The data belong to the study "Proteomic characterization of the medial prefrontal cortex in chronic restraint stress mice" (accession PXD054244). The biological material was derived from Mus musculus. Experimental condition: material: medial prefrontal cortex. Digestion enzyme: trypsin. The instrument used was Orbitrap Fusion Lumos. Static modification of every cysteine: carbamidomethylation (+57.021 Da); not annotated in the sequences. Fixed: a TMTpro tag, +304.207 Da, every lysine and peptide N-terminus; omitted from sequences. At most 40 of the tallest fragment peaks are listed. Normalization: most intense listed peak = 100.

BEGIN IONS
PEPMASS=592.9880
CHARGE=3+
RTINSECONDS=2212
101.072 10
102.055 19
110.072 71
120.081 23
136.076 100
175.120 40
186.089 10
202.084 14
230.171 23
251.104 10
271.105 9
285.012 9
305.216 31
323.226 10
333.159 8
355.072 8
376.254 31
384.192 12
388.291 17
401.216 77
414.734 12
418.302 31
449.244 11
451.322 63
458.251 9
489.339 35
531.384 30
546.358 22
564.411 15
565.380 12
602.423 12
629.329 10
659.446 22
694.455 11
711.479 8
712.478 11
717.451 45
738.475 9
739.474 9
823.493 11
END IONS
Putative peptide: ILYESTHLDPER
Probability correct: 99%
Also possible: n/a
Mods: only the fixed ones
Mass error: +2.4 ppm
Explained intensity: 48%
Bond coverage: 7 of 11
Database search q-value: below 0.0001
Observed mass: 1775.942 Da
Residues the ladder does not order: S5-H7, L8-D9, P10-E11
Fragment matches: 102.06 imm E; 110.07 imm H; 136.08 imm Y; 175.12 y1; 305.22 tag ion; 384.19 y3-NH3; 401.22 y3; 418.30 b1; 531.38 b2; 629.33 y5; 694.46 b3; 823.49 b4